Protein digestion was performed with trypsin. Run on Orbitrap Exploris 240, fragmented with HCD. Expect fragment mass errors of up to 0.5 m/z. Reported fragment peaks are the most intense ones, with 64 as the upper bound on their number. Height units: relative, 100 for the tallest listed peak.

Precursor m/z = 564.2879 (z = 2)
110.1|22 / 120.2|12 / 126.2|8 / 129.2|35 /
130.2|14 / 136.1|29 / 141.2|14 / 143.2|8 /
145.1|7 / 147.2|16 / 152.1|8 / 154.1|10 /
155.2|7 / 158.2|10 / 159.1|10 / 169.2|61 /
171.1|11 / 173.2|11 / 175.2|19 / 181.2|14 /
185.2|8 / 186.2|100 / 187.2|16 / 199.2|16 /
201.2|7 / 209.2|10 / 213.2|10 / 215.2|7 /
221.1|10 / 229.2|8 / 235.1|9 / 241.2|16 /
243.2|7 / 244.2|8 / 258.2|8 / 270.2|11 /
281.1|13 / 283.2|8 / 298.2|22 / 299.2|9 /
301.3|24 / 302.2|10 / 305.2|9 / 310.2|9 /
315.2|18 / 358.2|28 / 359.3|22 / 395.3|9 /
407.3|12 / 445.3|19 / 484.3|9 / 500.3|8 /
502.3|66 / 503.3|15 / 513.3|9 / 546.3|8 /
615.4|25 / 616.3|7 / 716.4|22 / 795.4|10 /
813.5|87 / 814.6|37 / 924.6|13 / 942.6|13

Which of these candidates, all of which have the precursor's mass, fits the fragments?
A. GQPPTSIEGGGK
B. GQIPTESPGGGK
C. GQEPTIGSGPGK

Chosen: C (GQEPTIGSGPGK). b and y ions matched: 6 for A, 6 for B and 14 for C.

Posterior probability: 99%
Annotation:
129.2: y1-H2O
147.2: y1
158.2: a2
169.2: b2-NH3
186.2: b2
283.2: y3-H2O
298.2: b3-NH3
301.3: y3
315.2: b3
358.2: y4
395.3: b4-NH3
407.3: y9++
445.3: y5
484.3: y6-H2O
502.3: y6
503.3: y6 iso1
513.3: b5
615.4: y7
616.3: y7 iso1
716.4: y8
813.5: y9
814.6: y9 iso1
924.6: b10 or y10-H2O
942.6: y10